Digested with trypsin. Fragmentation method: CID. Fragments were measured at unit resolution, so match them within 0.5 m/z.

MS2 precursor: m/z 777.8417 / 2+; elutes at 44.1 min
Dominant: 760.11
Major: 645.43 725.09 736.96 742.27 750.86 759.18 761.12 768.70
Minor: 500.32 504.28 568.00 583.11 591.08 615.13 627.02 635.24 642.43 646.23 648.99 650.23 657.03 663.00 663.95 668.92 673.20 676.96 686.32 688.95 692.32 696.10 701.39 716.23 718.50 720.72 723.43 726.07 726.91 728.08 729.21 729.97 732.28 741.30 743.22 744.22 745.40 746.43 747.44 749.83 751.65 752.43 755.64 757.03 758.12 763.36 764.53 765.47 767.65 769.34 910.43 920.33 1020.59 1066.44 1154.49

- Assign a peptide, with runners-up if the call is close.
  ISAEDEM(ox)AGMDLTR
Chance of being right: 99%
Other possibilities: none close

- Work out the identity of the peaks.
  504.28 y_4 | 635.24 y_5 | 692.32 y_6 | 763.36 y_7 | 910.43 y_8 | 1154.49 y_10 | 642.43 y_11^2+ | 645.43 b_6 | 920.33 b_9 | 768.70 parent-H2O^2+ | 646.23 b_6 isotope | 764.53 y_7 isotope

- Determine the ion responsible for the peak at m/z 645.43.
  The peak at m/z 645.43 is the ion b_6, which here means the first 6 residues (ISAEDE), charge 1+.

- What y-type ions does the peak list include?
  y4, y5, y6, y7, y8, y10 and y11.

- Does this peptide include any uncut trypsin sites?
  No.

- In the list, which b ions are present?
  b6 and b9.